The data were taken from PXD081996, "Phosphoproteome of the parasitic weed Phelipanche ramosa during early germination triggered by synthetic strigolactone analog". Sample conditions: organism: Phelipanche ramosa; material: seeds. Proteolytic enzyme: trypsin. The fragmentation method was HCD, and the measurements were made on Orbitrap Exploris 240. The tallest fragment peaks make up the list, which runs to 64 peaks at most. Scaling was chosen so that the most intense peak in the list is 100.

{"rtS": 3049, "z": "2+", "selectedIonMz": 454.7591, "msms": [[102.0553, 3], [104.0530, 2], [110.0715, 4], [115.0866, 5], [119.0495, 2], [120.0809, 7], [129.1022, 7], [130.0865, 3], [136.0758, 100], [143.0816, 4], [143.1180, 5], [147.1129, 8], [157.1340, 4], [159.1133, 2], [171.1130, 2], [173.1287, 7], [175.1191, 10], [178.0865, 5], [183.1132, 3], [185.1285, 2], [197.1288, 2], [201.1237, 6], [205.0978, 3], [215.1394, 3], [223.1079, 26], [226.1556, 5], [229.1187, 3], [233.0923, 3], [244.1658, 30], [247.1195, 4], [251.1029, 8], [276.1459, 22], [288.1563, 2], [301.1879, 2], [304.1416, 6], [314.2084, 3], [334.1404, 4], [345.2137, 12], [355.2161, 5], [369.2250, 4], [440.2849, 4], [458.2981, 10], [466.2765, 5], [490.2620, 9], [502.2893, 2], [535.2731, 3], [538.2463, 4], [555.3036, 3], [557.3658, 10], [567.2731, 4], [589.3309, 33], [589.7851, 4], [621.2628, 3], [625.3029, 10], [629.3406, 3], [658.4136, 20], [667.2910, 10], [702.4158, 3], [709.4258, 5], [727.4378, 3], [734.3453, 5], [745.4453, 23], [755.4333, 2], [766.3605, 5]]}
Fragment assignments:
147.1129 y1 +K
244.1658 y2 +P
345.2137 y3 +T
458.2981 y4 +I
557.3658 y5 +V
658.4136 y6 +T
745.4453 y7 +S
251.1029 b2 +YS
129.1022 y1-H2O
130.0865 y1-NH3
226.1556 y2-H2O
440.2849 y4-H2O
727.4378 y7-H2O
233.0923 b2-H2O
334.1404 b3-H2O
223.1079 a2
173.1287 TV-CO internal
183.1132 TV-H2O internal
197.1288 IT-H2O internal
201.1237 TV internal
215.1394 IT internal
288.1563 STV internal
314.2084 TVI internal
136.0758 immonium Y
Likeliest peptide: YSTVITPK, firm
Formula: C42H69N9O13
Mass error: +2.4 ppm
Bond coverage: 7 of 7
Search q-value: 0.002
Observed mass: 907.504 Da